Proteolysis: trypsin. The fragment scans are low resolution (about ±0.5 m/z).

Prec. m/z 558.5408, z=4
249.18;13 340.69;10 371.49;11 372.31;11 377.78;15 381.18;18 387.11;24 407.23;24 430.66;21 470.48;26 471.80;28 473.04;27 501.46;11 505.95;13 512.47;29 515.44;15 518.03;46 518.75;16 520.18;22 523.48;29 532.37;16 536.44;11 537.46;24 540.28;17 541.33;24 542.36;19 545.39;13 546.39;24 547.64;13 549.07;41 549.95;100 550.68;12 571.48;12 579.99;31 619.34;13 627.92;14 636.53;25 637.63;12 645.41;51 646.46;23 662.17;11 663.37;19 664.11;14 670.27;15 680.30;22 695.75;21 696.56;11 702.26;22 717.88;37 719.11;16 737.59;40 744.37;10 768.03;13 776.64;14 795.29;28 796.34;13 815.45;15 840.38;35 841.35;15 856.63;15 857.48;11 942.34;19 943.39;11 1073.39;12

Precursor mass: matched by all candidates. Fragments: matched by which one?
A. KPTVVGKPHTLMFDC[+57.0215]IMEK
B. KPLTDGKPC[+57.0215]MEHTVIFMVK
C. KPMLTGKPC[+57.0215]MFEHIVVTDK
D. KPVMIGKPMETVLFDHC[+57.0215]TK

A. Matched b and y ions per candidate: 22 for A, 6 for B, 7 for C and 7 for D.

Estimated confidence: secure, 99%
Assignments:
m/z 407.23: y3
m/z 520.18: y4
m/z 680.30: y5
m/z 795.29: y6
m/z 942.34: y7
m/z 471.80: y7^2
m/z 1073.39: y8
m/z 523.48: b10^2
m/z 579.99: b11^2
m/z 645.41: b12^2
m/z 776.64: b14^2
m/z 518.03: b14^3
m/z 856.63: b15^2
m/z 796.34: y6 M+1
m/z 943.39: y7 M+1